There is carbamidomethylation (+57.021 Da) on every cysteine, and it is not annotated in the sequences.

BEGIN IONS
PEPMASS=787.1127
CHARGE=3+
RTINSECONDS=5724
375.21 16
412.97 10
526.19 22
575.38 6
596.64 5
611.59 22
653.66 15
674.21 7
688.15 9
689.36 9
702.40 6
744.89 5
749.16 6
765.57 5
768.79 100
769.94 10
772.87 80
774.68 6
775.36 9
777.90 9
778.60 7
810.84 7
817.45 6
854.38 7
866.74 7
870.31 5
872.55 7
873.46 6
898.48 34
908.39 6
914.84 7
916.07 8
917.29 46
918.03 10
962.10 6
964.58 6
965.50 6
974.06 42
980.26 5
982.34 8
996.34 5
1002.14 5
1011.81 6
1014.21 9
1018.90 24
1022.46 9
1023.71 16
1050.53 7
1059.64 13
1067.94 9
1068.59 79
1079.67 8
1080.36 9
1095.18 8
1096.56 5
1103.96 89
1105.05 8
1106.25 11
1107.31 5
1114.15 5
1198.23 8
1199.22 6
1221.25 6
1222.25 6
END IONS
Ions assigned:
b_22^2	1103.96
b_21^2	1068.59
y_18^2	917.29
y_19^2	974.06
b_20^2	1018.90
b_5	526.19
y_20^2	1023.71
b_13^2	653.66
b_21-18^2	1059.64
b_4	412.97
y_21^2	1080.36
b_10	1022.46
b_14^2	689.36
y_9	982.34
b_22-18^2	1095.18
b_16^2	810.84
Sequence: SLLVIPNTLAVNAAQDSTDLVAK(+6)
Estimated probability: 90%
Other candidates: n/a
PTMs: a heavy SILAC label on K23
Chemical formula: C97[13C]6H177N27O35
Monoisotopic mass: 2358.3102 Da
Mass error: +2.6 ppm
Bonds covered: 11 of 22
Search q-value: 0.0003
Protein match: T-complex protein 1 subunit alpha (Tcp1, P11983)
Location: 444-466
Stretches of unproven order: S1-L2, P6-A10, V11-A13, Q15-D16, S17-L20

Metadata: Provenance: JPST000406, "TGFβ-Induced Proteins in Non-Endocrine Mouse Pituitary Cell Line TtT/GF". The sample under study is from Mus musculus. The protein sample was treated with trypsin for digestion. These spectra were measured on LTQ Orbitrap. Fragment masses are of low resolution, good to about 0.5 m/z.